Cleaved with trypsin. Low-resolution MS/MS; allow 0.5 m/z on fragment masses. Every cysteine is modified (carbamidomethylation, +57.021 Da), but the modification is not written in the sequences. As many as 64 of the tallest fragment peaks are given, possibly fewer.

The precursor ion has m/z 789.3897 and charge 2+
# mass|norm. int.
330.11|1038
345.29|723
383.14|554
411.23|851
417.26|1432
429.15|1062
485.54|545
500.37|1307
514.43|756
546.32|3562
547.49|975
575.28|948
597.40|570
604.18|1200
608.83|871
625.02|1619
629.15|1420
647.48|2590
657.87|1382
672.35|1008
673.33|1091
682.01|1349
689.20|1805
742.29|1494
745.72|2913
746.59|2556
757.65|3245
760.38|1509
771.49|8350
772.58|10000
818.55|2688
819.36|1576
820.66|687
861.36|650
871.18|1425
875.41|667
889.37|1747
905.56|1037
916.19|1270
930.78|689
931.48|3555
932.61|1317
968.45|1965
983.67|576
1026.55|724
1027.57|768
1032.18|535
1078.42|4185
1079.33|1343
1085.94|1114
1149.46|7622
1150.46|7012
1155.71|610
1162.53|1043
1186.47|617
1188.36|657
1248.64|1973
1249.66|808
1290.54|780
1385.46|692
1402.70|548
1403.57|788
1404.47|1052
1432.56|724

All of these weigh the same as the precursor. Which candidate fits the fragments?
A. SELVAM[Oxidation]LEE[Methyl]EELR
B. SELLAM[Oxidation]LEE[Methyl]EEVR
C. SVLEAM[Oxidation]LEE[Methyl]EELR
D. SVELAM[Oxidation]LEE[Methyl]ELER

It's A: SELVAM[Oxidation]LEE[Methyl]EELR.

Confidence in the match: 90%
Assigned peaks: 1149.46 [y9], 1150.46 [y9 13C], 1078.42 [y8], 546.32 [y4], 931.48 [y7], 818.55 [y6], 647.48 [b6], 1248.64 [y10], 689.20 [y5], 889.37 [b8], 625.02 [y10++], 819.36 [y6 13C], 760.38 [b7], 742.29 [b7-H2O], 417.26 [y3], 1079.33 [y8 13C], 932.61 [y7 13C], 500.37 [b5], 429.15 [b4], 330.11 [b3], 672.35 [y5-NH3 or y11-H2O++], 547.49 [y4 13C], 575.28 [y9++], 411.23 [b4-H2O], 1249.66 [y10 13C], 1403.57 [b12], 1290.54 [b11], 861.36 [a8]